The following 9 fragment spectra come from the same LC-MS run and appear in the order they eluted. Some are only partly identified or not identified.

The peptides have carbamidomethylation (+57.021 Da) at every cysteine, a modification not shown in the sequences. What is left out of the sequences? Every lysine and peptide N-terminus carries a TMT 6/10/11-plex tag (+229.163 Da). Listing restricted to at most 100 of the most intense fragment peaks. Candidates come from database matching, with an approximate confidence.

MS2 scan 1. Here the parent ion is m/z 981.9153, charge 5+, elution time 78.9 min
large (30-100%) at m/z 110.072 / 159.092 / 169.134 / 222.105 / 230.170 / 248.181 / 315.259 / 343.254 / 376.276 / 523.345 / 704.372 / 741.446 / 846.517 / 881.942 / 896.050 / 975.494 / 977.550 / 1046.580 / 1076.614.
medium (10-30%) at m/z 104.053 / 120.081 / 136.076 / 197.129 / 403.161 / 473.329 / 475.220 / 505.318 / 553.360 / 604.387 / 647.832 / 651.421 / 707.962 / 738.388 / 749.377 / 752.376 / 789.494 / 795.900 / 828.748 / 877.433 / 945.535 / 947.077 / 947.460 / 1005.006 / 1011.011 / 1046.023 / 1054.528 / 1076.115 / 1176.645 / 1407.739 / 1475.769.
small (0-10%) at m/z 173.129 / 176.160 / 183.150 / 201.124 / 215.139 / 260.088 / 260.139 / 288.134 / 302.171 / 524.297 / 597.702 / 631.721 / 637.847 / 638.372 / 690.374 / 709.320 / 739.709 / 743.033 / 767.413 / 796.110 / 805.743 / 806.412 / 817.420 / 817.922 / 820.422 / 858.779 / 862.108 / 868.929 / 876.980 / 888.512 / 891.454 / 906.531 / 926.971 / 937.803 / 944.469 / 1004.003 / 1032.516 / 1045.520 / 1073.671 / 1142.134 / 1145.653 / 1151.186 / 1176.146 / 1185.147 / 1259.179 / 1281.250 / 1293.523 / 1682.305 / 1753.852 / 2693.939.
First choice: IPGPPGKPVIYNVTSDGMSLTWDAPVYDGGSEVTGFHVEK isolated at M+1 (99%)
Fragment annotation:
104.05,immonium M
110.07,immonium H
120.08,immonium F
136.08,immonium Y
159.09,immonium W
169.13,PV-CO internal
173.13,VT-CO internal
197.13,PV internal
201.12,VT internal
215.14,LT internal
230.17,intact tag
260.09,SDG internal
260.14,TW-CO internal
288.13,TW internal
302.17,SLT internal
315.26,a1
343.25,b1
376.28,y1
403.16,TWD internal
475.22,PVYD internal
505.32,y2
553.36,b7++
604.39,y3
637.85,y9++
651.42,b9++
707.96,b10++
738.39,y12++
741.45,y4
789.49,b11++
795.90,y13++
846.52,b12++
877.43,y14++
888.51,y5
896.05,b13++
926.97,y15++
945.54,y6
975.49,y16++
1011.01,y17++
1046.58,y7
1076.12,b17++
1076.61,b17++ M+1
1145.65,y8
1176.15,b19-H2O++
1176.65,b19-NH3++
1185.15,b19++
1475.77,y12
1753.85,y14

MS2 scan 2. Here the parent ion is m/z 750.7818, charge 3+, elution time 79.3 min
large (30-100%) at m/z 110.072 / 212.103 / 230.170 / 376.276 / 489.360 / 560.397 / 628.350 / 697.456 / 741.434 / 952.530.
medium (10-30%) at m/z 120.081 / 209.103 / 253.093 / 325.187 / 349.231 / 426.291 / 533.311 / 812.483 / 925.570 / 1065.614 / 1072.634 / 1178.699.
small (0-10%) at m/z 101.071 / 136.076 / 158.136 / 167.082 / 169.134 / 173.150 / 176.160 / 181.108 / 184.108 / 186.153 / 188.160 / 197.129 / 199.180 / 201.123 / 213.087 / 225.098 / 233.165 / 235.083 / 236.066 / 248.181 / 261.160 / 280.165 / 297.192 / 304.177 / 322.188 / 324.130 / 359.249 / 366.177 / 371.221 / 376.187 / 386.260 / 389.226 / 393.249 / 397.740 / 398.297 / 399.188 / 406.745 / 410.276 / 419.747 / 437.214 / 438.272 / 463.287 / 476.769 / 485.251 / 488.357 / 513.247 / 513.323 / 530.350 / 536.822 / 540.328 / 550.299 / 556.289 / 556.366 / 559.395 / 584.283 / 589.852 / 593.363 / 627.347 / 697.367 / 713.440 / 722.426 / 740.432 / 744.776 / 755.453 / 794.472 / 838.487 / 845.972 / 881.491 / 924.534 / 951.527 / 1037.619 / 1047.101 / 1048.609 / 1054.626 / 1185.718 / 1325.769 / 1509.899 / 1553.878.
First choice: PVSDLPNLLFLDHALK (99%)
Fragment annotation:
110.07,immonium H
120.08,immonium F
181.11,HA-CO internal
184.11,PN-CO internal
209.10,HA internal
212.10,PN internal
225.10,DH-CO internal
230.17,intact tag
233.17,LF-CO internal
253.09,DH internal
261.16,LF internal
322.19,HAL internal
324.13,DHA internal
325.19,LPN internal
349.23,y4++
359.25,y1-NH3
366.18,LDH internal
376.19,FLD internal
376.28,y1
397.74,y5-H2O++
398.30,a2
406.75,y5++
426.29,b2
437.21,LDHA internal
438.27,LPNL internal
463.29,y6++
489.36,y2
513.25,FLDH internal
513.32,b3
536.82,y7++
560.40,y3
593.36,y8++
628.35,b4
697.46,y4
713.44,a5
741.43,b5
744.78,p-H2O+++
755.45,y11++
794.47,y5-H2O
812.48,y5
838.49,b6
845.97,b13++
881.49,b14++
924.53,a7
925.57,y6
952.53,b7
1037.62,a8
1054.63,y7-H2O
1065.61,b8
1072.63,y7
1178.70,b9
1185.72,y8
1325.77,b10
1509.90,y11
1553.88,b12

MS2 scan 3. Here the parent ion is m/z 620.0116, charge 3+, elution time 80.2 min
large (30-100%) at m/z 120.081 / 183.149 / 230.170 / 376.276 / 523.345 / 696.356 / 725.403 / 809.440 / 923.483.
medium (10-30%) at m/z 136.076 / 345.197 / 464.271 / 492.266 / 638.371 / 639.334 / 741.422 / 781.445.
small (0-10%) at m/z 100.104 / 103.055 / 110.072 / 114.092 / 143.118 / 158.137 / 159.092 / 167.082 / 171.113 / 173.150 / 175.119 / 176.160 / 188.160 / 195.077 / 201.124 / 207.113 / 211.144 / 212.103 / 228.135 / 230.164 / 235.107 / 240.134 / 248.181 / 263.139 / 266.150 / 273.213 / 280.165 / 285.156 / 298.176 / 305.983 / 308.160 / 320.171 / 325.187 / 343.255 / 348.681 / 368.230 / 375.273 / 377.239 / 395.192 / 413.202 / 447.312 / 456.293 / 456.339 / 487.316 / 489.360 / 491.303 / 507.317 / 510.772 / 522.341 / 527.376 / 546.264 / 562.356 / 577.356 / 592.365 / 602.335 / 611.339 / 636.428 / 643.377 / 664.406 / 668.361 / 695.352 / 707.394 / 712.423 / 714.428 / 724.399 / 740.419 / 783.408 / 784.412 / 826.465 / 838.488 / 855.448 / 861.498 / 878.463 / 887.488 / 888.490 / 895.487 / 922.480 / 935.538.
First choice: DFFGINPISN(deam)FK (99%)
Fragment annotation:
120.08,immonium F
143.12,GI-CO internal
171.11,GI internal
183.15,PI-CO internal
201.12,IS internal
211.14,PI internal
212.10,NP internal
228.14,IN internal
230.17,intact tag
280.17,PIS-H2O internal
285.16,GIN internal
298.18,PIS internal
325.19,INP internal
345.20,b1
376.28,y1
413.20,PISN(deam) internal
464.27,a2
492.27,b2
523.35,y2
611.34,a3
638.37,y3
639.33,b3
668.36,a4
696.36,b4
707.39,y4-H2O
725.40,y4
781.45,a5
809.44,b5
838.49,y5
895.49,a6
923.48,b6
935.54,y6

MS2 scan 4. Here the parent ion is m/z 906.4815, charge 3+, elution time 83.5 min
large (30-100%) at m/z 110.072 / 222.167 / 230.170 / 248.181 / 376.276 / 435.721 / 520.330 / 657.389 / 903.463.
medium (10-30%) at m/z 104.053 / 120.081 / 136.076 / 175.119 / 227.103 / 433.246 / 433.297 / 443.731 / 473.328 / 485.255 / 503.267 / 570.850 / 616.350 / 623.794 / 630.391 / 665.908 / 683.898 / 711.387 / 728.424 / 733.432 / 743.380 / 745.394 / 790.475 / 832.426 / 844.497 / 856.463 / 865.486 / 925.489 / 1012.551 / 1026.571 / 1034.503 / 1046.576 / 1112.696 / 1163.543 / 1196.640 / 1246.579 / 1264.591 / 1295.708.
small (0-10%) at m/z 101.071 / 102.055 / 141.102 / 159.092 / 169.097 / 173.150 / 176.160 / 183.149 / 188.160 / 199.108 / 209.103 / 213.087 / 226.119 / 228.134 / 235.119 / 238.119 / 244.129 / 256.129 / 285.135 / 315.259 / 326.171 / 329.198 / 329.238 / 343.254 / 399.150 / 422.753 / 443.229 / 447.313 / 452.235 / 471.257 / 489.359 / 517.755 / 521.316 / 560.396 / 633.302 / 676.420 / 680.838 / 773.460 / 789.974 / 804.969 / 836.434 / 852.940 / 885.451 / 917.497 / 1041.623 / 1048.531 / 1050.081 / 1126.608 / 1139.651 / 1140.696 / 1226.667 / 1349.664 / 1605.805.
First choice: GSELESAMETLINVFHAHSGK isolated at M+2 (90%); alternatively GSELESAMETLIN(deam)VFHAHSGK isolated at M+1 (5%)
Deamidation and a 13C precursor both add about 1 Da.
Fragment annotation (top candidate):
102.06,immonium E
104.05,immonium M
110.07,immonium H
120.08,immonium F
230.17,intact tag
329.20,y4++
376.28,y1
433.25,y6++
433.30,y2
485.26,b3-H2O
503.27,b3
520.33,y3
616.35,b4
657.39,y4
728.42,y5
745.39,b5
832.43,b6
865.49,y6
885.45,b7-H2O
903.46,b7
1012.55,y7
1034.50,b8
1163.54,b9
1246.58,b10-H2O
1264.59,b10

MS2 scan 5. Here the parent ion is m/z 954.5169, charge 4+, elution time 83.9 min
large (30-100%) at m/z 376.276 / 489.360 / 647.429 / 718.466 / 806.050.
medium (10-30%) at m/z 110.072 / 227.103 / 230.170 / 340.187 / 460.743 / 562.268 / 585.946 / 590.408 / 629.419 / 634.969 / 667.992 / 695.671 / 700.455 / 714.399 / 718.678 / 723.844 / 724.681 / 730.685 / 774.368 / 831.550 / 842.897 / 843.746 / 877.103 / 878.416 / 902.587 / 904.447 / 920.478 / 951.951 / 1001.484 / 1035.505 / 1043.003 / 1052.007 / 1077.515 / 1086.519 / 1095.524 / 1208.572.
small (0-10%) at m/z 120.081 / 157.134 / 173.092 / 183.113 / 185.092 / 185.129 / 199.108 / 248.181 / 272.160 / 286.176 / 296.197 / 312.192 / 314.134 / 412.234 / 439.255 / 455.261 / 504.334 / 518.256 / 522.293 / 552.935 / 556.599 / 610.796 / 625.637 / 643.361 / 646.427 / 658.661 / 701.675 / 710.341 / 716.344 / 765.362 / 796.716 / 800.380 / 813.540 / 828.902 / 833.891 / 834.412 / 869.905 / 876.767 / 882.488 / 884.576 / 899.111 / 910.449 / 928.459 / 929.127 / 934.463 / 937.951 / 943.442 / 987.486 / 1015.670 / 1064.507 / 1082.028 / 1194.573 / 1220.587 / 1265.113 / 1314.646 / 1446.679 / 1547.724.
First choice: NFTGRN(deam)DANPETHAFVTSPEIVTALAIAGTLK (75%); alternatively N(deam)FTGRNDANPETHAFVTSPEIVTALAIAGTLK (20%)
The site of the modification is ambiguous.
Fragment annotation (top candidate):
110.07,immonium H
120.08,immonium F
157.13,AL-CO internal
173.09,TA internal
185.09,SP internal
185.13,AL internal
199.11,PE-CO internal
227.10,PE internal
230.17,intact tag
272.16,VTA internal
286.18,TAL internal
314.13,SPE internal
340.19,PEI internal
376.28,y1
439.26,PEIV internal
460.74,b6++
489.36,y2
518.26,b7++
562.27,b13+++
585.95,b14+++
590.41,y3
610.80,b9++
629.42,y4-H2O
634.97,b15+++
647.43,y4
667.99,b16+++
700.46,y12++
701.68,b17+++
718.47,y5
723.84,b11++
730.69,b18+++
765.36,b12-H2O++
774.37,b12++
806.05,b20+++
813.54,y6-H2O
831.55,y6
833.89,b13-H2O++
842.90,b13++
843.75,b21+++
869.91,b14-NH3++
876.77,b22+++
877.10,b22+++ M+1
878.42,b14++
884.58,y7-H2O
902.59,y7
910.45,b23+++
920.48,b6
943.44,b15-NH3++
951.95,b15++
1001.48,b16++
1015.67,y8
1035.51,b7
1043.00,b17-H2O++
1052.01,b17++
1086.52,b18-H2O++
1095.52,b18++
1208.57,b20++
1220.59,b9
1265.11,b21++
1314.65,b22++
1446.68,b11
1547.72,b12

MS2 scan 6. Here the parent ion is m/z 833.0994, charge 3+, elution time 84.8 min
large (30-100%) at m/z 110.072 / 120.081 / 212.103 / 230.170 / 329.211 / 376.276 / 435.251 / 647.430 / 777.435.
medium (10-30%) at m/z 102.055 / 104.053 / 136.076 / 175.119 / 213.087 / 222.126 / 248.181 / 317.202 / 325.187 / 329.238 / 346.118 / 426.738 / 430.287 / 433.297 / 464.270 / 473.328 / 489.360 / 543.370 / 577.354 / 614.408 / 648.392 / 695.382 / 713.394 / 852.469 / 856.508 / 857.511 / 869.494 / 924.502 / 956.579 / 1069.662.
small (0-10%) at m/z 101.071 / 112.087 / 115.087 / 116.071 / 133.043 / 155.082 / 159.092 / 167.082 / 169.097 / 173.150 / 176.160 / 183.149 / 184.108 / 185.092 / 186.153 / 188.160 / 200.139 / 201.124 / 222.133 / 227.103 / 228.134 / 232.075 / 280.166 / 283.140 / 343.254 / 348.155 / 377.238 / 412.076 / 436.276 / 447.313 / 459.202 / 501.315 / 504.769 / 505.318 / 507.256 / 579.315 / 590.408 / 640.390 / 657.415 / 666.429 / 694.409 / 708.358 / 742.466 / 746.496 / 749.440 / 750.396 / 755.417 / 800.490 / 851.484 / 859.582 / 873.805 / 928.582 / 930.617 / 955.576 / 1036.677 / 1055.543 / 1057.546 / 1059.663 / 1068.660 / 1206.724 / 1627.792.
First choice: SFIAEFMESLQDPDLNVRR isolated at M+1 (99%)
Fragment annotation:
101.07,immonium Q
102.06,immonium E
104.05,immonium M
112.09,immonium R-NH3
120.08,immonium F
175.12,y1
230.17,intact tag
317.20,b1
329.21,y5++
348.16,AEF internal
426.74,y7-NH3++
430.29,y3
435.25,y7++
436.28,a2
464.27,b2
577.35,b3
640.39,y5-NH3
648.39,b4
657.42,y5
695.38,PDLNVR internal
749.44,a5
755.42,y6-NH3
777.44,b5
851.48,y7-H2O
852.47,y7-NH3
869.49,y7
924.50,b6
1055.54,b7
1627.79,b12

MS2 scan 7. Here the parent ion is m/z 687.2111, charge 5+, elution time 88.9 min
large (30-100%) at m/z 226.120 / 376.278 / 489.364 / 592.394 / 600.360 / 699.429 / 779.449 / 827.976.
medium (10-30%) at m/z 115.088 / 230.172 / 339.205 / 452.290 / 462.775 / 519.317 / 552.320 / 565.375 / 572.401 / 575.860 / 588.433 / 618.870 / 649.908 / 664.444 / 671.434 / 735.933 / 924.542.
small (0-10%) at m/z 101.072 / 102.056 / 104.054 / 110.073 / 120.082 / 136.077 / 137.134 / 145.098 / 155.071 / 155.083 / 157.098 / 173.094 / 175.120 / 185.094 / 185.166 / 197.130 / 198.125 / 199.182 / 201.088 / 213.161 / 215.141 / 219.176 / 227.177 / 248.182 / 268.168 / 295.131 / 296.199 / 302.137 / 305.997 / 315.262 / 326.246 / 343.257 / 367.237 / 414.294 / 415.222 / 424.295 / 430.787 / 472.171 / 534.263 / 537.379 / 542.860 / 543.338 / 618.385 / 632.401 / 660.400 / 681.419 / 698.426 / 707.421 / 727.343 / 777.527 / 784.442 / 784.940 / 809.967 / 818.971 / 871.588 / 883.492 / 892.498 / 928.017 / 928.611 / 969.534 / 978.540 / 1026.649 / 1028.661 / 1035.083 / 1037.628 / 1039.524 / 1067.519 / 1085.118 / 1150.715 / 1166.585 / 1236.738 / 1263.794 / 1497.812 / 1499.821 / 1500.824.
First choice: IAEGVPQLLIVLTAEPSGDDVRGPSVVLK isolated at M+1 (90%)
Fragment annotation:
101.07,immonium Q
102.06,immonium E
145.10,TA-CO internal
155.08,GP internal
157.10,GV internal
173.09,TA internal
185.09,PS internal
185.17,IV-CO internal
197.13,VP internal
198.13,PQ-CO internal
199.18,LL-CO internal
201.09,AE internal
213.16,IV internal
215.14,LT internal
226.12,PQ internal
227.18,LL internal
230.17,intact tag
302.14,TAE internal
315.26,a1
326.25,LIV internal
339.21,PQL internal
343.26,b1
376.28,y1
414.29,b2
415.22,LTAE internal
452.29,PQLL internal
472.17,PSGDD internal
489.36,y2
542.86,y8++
543.34,b3
552.32,y14+++
565.38,PQLLI internal
588.43,y3
592.39,y9++
600.36,b4
649.91,y10++
664.44,PQLLIV internal
671.43,a5
681.42,b5-H2O
699.43,b5
707.42,y11++
735.93,y12++
779.45,y13++
818.97,y14-H2O++
827.98,y14++
871.59,y6
883.49,y15-H2O++
892.50,y15++
924.54,b7
928.02,y16++
928.61,y7
969.53,y17-H2O++
978.54,y17++
1035.08,y18++
1037.63,b8
1150.72,b9
1263.79,b10

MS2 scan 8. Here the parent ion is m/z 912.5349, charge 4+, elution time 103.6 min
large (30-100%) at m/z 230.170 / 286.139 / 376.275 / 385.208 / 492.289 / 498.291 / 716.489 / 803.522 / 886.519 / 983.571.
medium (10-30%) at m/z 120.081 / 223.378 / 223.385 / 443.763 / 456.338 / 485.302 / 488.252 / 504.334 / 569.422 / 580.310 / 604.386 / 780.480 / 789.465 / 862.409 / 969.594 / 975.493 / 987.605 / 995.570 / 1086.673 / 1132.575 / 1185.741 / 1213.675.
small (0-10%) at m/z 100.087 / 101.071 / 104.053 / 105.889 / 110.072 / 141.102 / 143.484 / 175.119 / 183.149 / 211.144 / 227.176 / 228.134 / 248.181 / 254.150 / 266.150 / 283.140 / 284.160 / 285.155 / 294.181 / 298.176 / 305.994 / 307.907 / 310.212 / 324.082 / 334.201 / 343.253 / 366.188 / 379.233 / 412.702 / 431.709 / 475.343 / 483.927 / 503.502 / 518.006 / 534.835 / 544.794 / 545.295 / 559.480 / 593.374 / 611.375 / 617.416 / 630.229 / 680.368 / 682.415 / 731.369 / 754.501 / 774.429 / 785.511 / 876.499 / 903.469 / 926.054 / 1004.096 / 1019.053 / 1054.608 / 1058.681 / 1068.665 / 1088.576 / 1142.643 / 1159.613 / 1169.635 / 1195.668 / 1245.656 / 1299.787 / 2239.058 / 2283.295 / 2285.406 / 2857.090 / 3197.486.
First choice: LLLFSPSVVNLGTPLSVGVQLLDAPPGQEVK isolated at M+1 (80%); alternatively LLLFSPSVVNLGTPLSVGVQ(deam)LLDAPPGQEVK (15%)
Deamidation and a 13C precursor both add about 1 Da.
Fragment annotation (top candidate):
101.07,immonium Q
120.08,immonium F
183.15,PL-CO internal
211.14,PL internal
227.18,LL internal
228.13,NL internal
230.17,intact tag
266.15,APP internal
283.14,PGQ internal
284.16,PSV internal
285.16,NLG internal
294.18,y3-NH3++
298.18,PLS internal
343.25,b1
376.28,y1
443.76,y6++
456.34,b2
475.34,y2
492.29,y7++
569.42,b3
604.39,y3
716.49,b4
785.51,b5-H2O
789.47,y5
803.52,b5
886.52,y6
969.59,b7-H2O
983.57,y7
987.61,b7
1054.61,y8
1058.68,a8
1068.67,b8-H2O
1086.67,b8
1169.64,y9
1185.74,b9
1299.79,b10

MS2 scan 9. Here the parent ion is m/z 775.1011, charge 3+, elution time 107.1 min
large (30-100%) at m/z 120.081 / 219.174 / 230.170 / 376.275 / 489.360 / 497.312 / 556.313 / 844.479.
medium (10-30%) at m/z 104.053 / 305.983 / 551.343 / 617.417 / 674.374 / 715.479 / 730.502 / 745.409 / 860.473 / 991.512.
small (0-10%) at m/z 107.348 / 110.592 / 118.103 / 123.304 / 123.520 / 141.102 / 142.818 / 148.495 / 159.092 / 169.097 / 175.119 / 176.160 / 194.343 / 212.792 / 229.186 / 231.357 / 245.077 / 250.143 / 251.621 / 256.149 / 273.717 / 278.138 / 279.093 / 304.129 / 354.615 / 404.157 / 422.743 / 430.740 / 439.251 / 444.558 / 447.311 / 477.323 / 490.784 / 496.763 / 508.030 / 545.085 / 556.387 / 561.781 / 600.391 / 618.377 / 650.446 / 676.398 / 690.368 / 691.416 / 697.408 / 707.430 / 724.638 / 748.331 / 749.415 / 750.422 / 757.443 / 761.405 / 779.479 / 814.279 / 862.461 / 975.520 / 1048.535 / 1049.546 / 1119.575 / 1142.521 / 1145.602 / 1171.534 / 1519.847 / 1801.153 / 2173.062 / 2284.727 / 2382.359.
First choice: MVVDAVM(ox)MLDELLQLK isolated at M+1 (75%); alternatively MVVDAVMM(ox)LDELLQLK isolated at M+1 (25%)
The site of the modification is ambiguous.
Fragment annotation (top candidate):
104.05,immonium M
230.17,intact tag
376.28,y1
489.36,y2
600.39,y3-NH3
617.42,y3
674.37,b4
730.50,y4
745.41,b5
844.48,b6
991.51,b7

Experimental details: Organism of origin: Mus musculus. Left ventricles homogenized and sonicated, trypsin digested, TMT 10-plex labelled, high-pH reversed-phase fractionated; nanoLC on Easy-nLC, 120 min gradient, Q-Exactive HF DDA top 15. Conditions of this sample: strain: C57BL/6J; material: heart left ventricle. The digestion used trypsin. Fragmentation by HCD.